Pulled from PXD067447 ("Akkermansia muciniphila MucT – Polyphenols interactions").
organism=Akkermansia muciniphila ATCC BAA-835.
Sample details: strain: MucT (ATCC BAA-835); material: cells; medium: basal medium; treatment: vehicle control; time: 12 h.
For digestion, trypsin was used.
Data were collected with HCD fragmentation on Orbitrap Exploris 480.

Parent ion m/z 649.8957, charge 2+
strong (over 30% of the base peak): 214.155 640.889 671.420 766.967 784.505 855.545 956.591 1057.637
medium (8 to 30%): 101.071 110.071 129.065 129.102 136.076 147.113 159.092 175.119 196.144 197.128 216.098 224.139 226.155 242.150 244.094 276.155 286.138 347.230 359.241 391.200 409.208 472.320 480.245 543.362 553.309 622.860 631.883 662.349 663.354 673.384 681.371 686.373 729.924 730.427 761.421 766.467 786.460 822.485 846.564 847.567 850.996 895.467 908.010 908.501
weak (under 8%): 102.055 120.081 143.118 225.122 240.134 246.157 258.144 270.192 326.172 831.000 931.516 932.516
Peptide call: QLTTAIQAIIAR (0.99)
Modifications: none | Chemical formula: C57H103N17O17 | Matched intensity: 44% | Bonds covered: 10 of 11 | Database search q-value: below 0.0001 | Organism: Akkermansia muciniphila | Precursor neutral mass: 1297.777 Da | Residues the ladder does not order: Q1-L2
Fragment ions:
y(10): 1057.64
y(7): 784.51
parent-H2O++: 640.89
y(6): 671.42
y(9): 956.59
y(8): 855.55
a(2): 214.16
b(2): 242.15
y(5): 543.36
y(1): 175.12
a(1): 101.07
b(2)-H2O: 224.14
y(4): 472.32
y(3): 359.24
y(2): 246.16
b(3)-NH3: 326.17
b(2)-NH3: 225.12